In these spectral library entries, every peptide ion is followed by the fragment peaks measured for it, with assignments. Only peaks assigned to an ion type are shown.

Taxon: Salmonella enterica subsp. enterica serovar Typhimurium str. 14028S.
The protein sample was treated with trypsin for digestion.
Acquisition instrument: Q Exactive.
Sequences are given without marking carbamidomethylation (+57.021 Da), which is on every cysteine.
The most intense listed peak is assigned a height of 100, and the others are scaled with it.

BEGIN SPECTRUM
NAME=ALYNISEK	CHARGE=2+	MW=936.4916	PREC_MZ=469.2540
ProductMz  int %  ion
84.081  9  imm. K-NH3
86.097  72  imm. L/I
136.076  47  imm. Y
147.112  11  y1+
157.134  78  a2+
185.129  15  b2+
363.187  24  y3+
476.272  14  y4+
590.315  32  y5+
753.375  100  y6+
END SPECTRUM
Chance of being right: 99%

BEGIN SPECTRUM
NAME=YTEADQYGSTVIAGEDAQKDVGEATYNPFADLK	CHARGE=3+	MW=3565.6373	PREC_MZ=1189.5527
ProductMz  int %  ion
247.107  8  b2-H2O+
260.197  6  y2+
265.118  6  b2+
376.152  9  b3-H2O+
394.160  5  b3+
431.191  5  int(PFAD)
465.199  5  b4+
580.224  7  b5+
690.273  4  b6-H2O+
690.383  19  y6+
708.285  7  b6+
804.420  10  y7+
871.345  8  b7+
967.486  7  y8+
1068.540  5  y9+
1139.568  8  y10+
1176.554  15  y22++
1226.107  4  y23++
1276.618  5  y24++
1325.630  27  y12+
1424.689  6  y13+
1430.191  8  y27++
1539.736  13  y14+
1551.744  5  y29++
2168.020  22  y20+
2239.041  59  y21+
2552.255  15  y24+
2639.307  17  y25+
2678.291  10  y26-H2O+
2696.307  100  y26+
2859.353  49  y27+
3102.459  26  y29+
END SPECTRUM
Chance of being right: 99%

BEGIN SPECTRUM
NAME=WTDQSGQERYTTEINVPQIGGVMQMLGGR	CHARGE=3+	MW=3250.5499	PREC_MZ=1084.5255
ProductMz  int %  ion
226.119  6  int(PQ)
289.163  2  y3+
339.204  2  int(PQI)
791.843  3  b13++
792.375  4  y7+
896.899  2  b15-NH3++
948.476  5  y9+
1005.497  19  y10+
1118.581  12  y11+
1246.640  3  y12+
1326.676  4  y13-NH3+
1343.693  100  y13+
1352.587  1  b11+
1442.765  4  y14+
1453.634  1  b12+
1556.818  3  y15+
1564.663  4  b13-H2O+
1582.695  3  b13+
1677.744  1  b14-H2O+
1695.752  5  b14+
1791.788  3  b15-H2O+
1809.802  15  b15+
1880.882  13  a16+
1890.868  6  b16-H2O+
1908.878  32  b16+
END SPECTRUM
Chance of being right: 98%

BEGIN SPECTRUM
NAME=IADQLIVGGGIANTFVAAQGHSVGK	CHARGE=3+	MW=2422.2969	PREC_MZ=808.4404
ProductMz  int %  ion
185.128  12  b2+
227.176  12  int(LI)
244.093  17  int(DQ)
315.131  12  int(ADQ)
357.177  22  int(DQL)
428.214  50  b4+
513.304  16  a5+
524.281  13  b5-NH3+
541.302  53  b5+
584.317  25  y6+
654.383  12  b6+
712.375  11  y7+
783.407  58  y8+
854.450  100  y9+
876.964  18  y19-NH3++
942.021  17  y20++
953.505  31  y10+
1100.582  46  y11+
1201.649  18  y12+
1315.680  30  y13+
1386.706  41  y14+
1670.865  75  y18+
1769.939  100  y19+
END SPECTRUM
Chance of being right: 99%